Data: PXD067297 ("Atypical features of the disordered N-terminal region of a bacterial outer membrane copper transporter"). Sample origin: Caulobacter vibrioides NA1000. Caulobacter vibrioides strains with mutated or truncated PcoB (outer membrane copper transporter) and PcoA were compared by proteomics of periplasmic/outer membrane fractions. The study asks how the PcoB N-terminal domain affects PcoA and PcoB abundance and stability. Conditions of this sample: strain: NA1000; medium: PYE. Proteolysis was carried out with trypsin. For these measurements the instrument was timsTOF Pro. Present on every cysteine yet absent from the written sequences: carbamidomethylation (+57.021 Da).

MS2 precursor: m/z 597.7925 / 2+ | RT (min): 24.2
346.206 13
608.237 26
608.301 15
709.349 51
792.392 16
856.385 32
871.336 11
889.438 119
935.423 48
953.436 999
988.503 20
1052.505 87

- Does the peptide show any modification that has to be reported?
  Yes, this peptide has oxidation on M5.

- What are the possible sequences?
  AAVPM(ox)TFDAAGK
Est. probability: 0.99

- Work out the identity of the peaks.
  346.206 -> y4, 608.237 -> int. PM(ox)TFD, 608.301 -> y6, 709.349 -> y7, 856.385 -> y8, 889.438 -> y9-CH4SO, 935.423 -> y9-H2O, 953.436 -> y9, 988.503 -> y10-CH4SO, 1052.505 -> y10

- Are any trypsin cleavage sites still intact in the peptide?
  No.

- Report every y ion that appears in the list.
  y4, y6, y7, y8, y9 and y10.

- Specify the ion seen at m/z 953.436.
  That's y9 at m/z 953.436, in other words the last 9 residues (PMTFDAAGK), charge 1+.

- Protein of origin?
  Vitamin B12 receptor (CCNA_01826, A0A0H3C7I0), residues 312 to 323.